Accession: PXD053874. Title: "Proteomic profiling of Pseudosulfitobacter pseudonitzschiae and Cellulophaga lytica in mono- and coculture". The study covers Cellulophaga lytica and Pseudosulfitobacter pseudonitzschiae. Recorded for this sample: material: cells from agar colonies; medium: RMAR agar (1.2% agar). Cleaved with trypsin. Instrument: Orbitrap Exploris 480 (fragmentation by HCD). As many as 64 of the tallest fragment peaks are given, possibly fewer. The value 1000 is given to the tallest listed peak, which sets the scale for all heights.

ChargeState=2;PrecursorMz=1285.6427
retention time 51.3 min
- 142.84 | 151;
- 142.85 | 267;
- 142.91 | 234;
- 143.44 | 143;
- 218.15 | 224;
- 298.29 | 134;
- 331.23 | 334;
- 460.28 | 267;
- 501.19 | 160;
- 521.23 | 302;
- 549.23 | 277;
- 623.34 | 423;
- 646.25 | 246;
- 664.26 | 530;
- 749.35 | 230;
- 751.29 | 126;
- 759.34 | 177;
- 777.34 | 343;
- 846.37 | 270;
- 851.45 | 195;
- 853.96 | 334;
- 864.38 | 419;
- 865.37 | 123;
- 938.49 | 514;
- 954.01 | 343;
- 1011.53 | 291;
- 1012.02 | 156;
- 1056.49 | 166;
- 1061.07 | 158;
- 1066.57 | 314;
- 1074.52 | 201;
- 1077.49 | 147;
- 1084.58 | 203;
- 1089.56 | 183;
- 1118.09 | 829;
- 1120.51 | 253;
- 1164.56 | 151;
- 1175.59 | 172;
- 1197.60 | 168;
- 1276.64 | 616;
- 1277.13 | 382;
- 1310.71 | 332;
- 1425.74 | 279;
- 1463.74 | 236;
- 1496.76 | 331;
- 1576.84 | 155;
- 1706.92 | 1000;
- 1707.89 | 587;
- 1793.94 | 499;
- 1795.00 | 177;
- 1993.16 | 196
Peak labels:
| m/z | ion |
|---|---|
| 218.15 | y2 |
| 331.23 | y3 |
| 460.28 | y4 |
| 623.34 | y5 |
| 851.45 | y7 |
| 938.49 | y8 |
| 1066.57 | y9 |
| 1197.60 | y10 |
| 1310.71 | y11 |
| 1425.74 | y12 |
| 1496.76 | y13 |
| 1706.92 | y15 |
| 853.96 | y15^2+ |
| 1793.94 | y16 |
| 954.01 | y17^2+ |
| 1011.53 | y18^2+ |
| 1061.07 | y19^2+ |
| 1089.56 | y20^2+ |
| 1118.09 | y21^2+ |
| 1175.59 | y22^2+ |
| 549.23 | b6 |
| 664.26 | b7 |
| 777.34 | b8 |
| 864.38 | b9 |
| 1074.52 | b11 |
| 1120.51 | b21^2+ |
| 646.25 | b7-18 |
| 759.34 | b8-18 |
| 846.37 | b9-18 |
| 1056.49 | b11-18 |
| 749.35 | a8 |
| 1276.64 | precursor-18^2+ |
| 1277.13 | precursor-17^2+ |
Likeliest peptide: YGDGGVDLSPIADLMKSEVYEIAK 99%
Calculated mass: 2569.2622 Da
Bond coverage: 19 of 23
Protein match: NH(3)-dependent NAD(+) synthetase (Celly_2005, F0RDR6)
Protein positions: 153-176
Protein's organism: Cellulophaga lytica
Observed mass: 2569.271 Da